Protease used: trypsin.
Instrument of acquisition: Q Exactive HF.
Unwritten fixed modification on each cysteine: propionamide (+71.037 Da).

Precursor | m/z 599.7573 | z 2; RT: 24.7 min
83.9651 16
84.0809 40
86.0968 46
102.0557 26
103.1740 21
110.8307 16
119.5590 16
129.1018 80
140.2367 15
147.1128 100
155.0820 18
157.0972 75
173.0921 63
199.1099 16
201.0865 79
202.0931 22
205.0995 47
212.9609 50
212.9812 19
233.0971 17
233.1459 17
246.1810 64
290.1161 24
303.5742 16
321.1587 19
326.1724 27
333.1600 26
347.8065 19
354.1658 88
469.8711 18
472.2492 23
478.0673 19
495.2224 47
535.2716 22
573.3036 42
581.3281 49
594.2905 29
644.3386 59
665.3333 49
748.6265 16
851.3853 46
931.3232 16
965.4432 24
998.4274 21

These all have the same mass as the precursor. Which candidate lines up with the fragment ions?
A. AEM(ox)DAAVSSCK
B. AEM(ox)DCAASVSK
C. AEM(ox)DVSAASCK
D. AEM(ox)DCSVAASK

Candidate A, AEM(ox)DAAVSSCK.

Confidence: 0.99
Fragment annotation:
* 147.1128 = y_1
* 321.1587 = y_2
* 495.2224 = y_4
* 594.2905 = y_5
* 665.3333 = y_6
* 851.3853 = y_8
* 998.4274 = y_9
* 201.0865 = b_2
* 129.1018 = y_1-H2O
* 173.0921 = a_2
* 84.0809 = imm. K-NH3
* 102.0557 = imm. E